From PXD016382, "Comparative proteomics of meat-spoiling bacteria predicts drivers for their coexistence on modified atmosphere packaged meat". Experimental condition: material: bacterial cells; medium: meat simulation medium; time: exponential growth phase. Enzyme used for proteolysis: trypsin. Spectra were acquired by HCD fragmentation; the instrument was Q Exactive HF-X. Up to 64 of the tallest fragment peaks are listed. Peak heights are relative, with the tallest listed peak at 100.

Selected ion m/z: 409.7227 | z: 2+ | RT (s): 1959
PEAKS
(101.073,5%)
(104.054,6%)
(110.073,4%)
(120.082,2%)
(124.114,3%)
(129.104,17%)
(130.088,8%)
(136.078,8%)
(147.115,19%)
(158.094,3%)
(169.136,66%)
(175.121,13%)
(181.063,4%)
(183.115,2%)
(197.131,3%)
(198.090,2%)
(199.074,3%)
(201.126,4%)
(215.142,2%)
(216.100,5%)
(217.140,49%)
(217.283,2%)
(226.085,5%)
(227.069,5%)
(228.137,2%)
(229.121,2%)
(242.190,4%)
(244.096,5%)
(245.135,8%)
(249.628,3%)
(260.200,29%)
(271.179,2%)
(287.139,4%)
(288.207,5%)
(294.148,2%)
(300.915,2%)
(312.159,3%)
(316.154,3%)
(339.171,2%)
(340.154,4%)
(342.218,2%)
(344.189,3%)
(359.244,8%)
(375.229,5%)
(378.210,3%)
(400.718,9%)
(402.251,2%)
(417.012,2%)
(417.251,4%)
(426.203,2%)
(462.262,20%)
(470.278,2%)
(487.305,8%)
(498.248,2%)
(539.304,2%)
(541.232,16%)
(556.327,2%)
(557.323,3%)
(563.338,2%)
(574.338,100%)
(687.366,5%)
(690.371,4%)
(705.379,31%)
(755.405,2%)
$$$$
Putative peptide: QDLSDLK
Reliability: firm, 99%
Runners-up: none
Cleavages seen: 6 of 6; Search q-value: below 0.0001; Neutral mass: 817.431 Da; Stretches of unproven order: none
Peak identities: 101.073 a1; 129.104 y1-H2O; 130.088 y1-NH3; 147.115 y1; 216.100 a2; 226.085 b2-H2O; 227.069 b2-NH3; 242.190 y2-H2O; 244.096 b2; 260.200 y2; 316.154 DLS internal; 339.171 b3-H2O; 340.154 b3-NH3; 375.229 y3; 400.718 prec-H2O^2; 426.203 b4-H2O; 462.262 y4; 541.232 b5-H2O; 690.371 y6